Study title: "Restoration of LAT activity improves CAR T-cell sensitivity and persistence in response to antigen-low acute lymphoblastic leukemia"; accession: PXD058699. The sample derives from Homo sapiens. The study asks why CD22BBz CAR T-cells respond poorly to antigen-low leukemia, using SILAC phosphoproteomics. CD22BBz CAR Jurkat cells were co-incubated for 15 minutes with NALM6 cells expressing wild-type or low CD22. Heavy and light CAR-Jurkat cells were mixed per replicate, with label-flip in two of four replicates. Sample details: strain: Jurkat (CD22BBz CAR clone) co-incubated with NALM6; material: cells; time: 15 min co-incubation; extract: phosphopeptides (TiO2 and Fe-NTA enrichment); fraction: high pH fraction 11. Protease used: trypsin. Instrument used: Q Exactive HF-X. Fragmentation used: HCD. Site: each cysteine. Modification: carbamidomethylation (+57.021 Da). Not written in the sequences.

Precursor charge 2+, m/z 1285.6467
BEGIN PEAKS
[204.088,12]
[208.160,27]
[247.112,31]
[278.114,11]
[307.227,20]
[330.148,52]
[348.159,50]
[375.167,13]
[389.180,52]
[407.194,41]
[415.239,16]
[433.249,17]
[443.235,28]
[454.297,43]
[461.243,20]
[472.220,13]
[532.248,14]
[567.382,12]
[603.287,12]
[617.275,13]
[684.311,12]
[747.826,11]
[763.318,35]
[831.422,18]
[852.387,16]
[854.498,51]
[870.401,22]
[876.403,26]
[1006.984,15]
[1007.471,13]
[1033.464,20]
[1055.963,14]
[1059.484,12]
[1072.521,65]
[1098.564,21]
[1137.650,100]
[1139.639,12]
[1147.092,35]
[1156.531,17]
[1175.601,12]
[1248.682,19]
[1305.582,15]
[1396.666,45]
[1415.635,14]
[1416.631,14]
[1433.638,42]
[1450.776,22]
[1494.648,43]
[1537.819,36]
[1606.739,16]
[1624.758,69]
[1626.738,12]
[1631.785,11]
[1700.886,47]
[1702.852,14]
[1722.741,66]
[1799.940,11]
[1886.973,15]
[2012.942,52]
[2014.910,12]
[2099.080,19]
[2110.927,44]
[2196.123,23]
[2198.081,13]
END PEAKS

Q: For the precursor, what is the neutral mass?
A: 2569.279 Da, from (m/z − 1.00728) × 2.

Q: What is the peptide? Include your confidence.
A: YGGPPPDSVYSGQQPSVGTEIFVGK[Label:2H(4)], very high

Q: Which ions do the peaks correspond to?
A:
- 208.160: y2
- 307.227: y3
- 454.297: y4
- 567.382: y5
- 854.498: y8
- 1137.650: y11
- 1450.776: y14
- 1537.819: y15
- 1700.886: y16
- 1799.940: y17
- 1886.973: y18
- 2099.080: y20
- 2196.123: y21
- 1098.564: y21(2+)
- 1147.092: y22(2+)
- 1175.601: y23(2+)
- 278.114: b3
- 375.167: b4
- 472.220: b5
- 870.401: b9
- 1033.464: b10
- 1305.582: b13
- 1433.638: b14
- 1248.682: y12-NH3
- 852.387: b9-H2O
- 1415.635: b14-H2O
- 407.194: internal PPPD
- 1416.631: b14-H2O isotope

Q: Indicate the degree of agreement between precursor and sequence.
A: With a calculated m/z of 1285.6392, the error comes to +5.8 ppm.

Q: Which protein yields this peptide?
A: Heterogeneous nuclear ribonucleoprotein Q (SYNCRIP, O60506), residues 144 to 168.

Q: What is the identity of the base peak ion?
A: You are looking at y11 at m/z 1137.650, which corresponds to the last 11 residues (PSVGTEIFVGK), charge 1+.

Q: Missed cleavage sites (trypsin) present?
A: Zero.